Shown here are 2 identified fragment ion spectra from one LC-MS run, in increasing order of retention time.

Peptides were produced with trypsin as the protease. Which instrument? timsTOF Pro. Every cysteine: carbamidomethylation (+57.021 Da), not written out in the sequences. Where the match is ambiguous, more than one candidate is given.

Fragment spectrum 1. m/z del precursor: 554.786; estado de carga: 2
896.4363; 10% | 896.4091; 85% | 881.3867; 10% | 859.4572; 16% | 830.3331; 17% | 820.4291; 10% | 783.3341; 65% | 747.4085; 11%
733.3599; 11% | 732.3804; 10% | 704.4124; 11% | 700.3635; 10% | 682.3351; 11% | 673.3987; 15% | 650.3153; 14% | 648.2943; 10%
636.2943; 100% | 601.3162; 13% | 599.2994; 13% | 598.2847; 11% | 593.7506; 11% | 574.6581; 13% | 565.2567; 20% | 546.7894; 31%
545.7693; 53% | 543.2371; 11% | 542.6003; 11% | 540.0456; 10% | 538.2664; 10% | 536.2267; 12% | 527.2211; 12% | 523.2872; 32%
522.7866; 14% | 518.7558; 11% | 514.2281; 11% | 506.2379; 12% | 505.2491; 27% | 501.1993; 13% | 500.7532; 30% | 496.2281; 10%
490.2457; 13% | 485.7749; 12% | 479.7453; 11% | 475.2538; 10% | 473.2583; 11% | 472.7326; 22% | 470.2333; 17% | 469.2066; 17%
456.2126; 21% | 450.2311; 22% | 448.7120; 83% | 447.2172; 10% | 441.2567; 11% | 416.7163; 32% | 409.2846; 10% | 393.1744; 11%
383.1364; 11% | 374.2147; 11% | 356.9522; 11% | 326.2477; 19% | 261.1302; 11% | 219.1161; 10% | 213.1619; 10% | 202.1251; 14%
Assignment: VLLM(ox)ADSTSR
Match probability: 99%
Mods: oxidation on M4; Chemical formula: C45H81N13O17S; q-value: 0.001
Peak identities: 213.1619 is b2 | 326.2477 is b3 | 409.2846 is b4-CH4SO | 448.7120 is y8++ | 450.2311 is y4 | 505.2491 is y9++ | 522.7866 is prec-CH4SO++ | 565.2567 is y5 | 636.2943 is y6 | 783.3341 is y7 | 896.4091 is y8

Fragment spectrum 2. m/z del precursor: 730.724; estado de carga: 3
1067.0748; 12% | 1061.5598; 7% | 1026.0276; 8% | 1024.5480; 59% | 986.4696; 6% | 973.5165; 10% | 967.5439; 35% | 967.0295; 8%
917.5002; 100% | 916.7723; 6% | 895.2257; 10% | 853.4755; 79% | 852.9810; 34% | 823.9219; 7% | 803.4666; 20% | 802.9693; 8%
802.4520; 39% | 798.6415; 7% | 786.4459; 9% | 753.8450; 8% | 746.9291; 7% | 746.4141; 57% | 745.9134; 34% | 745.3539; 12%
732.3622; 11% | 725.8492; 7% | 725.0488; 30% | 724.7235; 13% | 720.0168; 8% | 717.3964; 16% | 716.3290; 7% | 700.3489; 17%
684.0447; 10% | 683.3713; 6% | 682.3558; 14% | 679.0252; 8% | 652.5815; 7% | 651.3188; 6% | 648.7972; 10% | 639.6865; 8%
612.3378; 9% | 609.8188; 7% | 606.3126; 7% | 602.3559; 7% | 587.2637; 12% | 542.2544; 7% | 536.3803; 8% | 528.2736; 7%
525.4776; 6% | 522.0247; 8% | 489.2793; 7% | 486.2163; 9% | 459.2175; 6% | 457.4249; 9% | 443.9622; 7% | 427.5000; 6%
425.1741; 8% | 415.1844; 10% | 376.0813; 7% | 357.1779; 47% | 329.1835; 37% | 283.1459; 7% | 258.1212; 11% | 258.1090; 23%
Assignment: AADVETLGDLVQFNKTDLLK
Match probability: 90%
Mods: none; Chemical formula: C97H160N24O33; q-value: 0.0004
Peak identities: 258.1090 is b3 | 329.1835 is a4 | 357.1779 is b4 | 415.1844 is internal-ADVE | 459.2175 is internal-NKTD | 486.2163 is b5 | 587.2637 is b6 | 683.3713 is y18+++ | 700.3489 is b7 | 717.3964 is y12++ | 724.7235 is prec-H2O+++ | 725.0488 is prec-NH3+++ | 745.9134 is y13++ | 746.4141 is y13++ isotope | 802.4520 is y14++ | 852.9810 is y15++ | 917.5002 is y16++ | 967.0295 is y17++ | 1024.5480 is y18++